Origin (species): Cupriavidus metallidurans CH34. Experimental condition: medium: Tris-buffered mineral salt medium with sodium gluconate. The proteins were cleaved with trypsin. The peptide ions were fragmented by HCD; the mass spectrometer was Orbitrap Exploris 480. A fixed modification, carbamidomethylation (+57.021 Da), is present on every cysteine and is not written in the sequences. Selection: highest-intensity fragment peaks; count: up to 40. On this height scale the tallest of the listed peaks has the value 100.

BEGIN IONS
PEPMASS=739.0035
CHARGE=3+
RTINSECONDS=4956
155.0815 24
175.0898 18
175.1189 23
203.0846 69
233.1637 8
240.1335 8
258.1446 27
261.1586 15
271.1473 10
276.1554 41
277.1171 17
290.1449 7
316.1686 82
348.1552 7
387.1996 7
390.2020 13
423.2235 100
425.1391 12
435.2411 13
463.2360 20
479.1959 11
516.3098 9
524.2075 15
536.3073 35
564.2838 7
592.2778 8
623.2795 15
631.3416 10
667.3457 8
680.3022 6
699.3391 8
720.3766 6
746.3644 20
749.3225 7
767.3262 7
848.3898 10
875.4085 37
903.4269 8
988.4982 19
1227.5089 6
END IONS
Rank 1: DDGHVVGSVSGGCIEDDIIDR (prob. 0.99)
Mods: only the fixed ones | Theoretical neutral mass: 2213.9859 Da | Mass error: +1.3 ppm | Matched intensity: 37% | Cleavages seen: 12 of 20 | Species: Cupriavidus metallidurans | Order not fixed by the main ion series: D1-H4, V9-C13
Ion assignments: 175.1189 is y1+, 290.1449 is y2+, 316.1686 is y5++, 425.1391 is b4+, 516.3098 is y4+, 524.2075 is b5+, 623.2795 is b6+, 631.3416 is y5+, 680.3022 is b7+, 746.3644 is y6+, 749.3225 is b8-H2O+, 767.3262 is b8+, 848.3898 is b9-H2O+, 875.4085 is y7+, 988.4982 is y8+, 1227.5089 is b13+